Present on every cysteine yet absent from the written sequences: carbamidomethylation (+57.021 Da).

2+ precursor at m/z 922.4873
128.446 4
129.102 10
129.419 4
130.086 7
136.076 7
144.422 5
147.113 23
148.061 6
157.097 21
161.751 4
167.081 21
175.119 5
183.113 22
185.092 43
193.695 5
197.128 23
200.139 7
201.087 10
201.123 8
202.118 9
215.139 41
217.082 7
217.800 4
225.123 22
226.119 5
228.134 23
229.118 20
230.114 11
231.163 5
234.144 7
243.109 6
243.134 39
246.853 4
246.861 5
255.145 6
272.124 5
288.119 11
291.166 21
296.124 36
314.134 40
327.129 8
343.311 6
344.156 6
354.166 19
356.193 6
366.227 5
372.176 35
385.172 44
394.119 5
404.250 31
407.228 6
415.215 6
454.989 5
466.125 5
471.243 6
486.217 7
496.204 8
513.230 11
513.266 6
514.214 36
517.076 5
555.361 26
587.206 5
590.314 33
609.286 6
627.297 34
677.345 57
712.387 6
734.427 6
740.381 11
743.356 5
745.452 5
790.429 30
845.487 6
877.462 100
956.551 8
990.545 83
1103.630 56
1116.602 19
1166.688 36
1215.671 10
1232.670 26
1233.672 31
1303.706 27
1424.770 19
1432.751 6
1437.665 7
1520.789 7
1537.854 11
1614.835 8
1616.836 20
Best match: AGVPSEAELLSLSGELGSK
Estimated confidence: 99%
PTMs: none; Elemental formula: C79H134N20O30; Calculated mass: 1842.9575 Da; Error: +1.4 ppm; Intensity explained: 52%; Bonds covered: 14 of 18; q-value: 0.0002
Labelled peaks: y9 (877.46), y10 (990.55), y7 (677.35), y11 (1103.63), internal PSEA (385.17), internal PSE (314.13), internal PSEAE (514.21), internal PSE-H2O (296.12), internal PSEAEL (627.30), y6 (590.31), y12 isotope (1233.67), y4 (404.25), y8 (790.43), y13 (1303.71), y12 (1232.67), b3 (228.13), y1 (147.11), y3 (291.17), y16 (1616.84), internal SEA (288.12), y1-H2O (129.10), y2 (234.14), y1-NH3 (130.09), a3 (200.14), y14 (1432.75)

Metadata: Proteolysis was carried out with trypsin. Mass spectrometer: Q Exactive.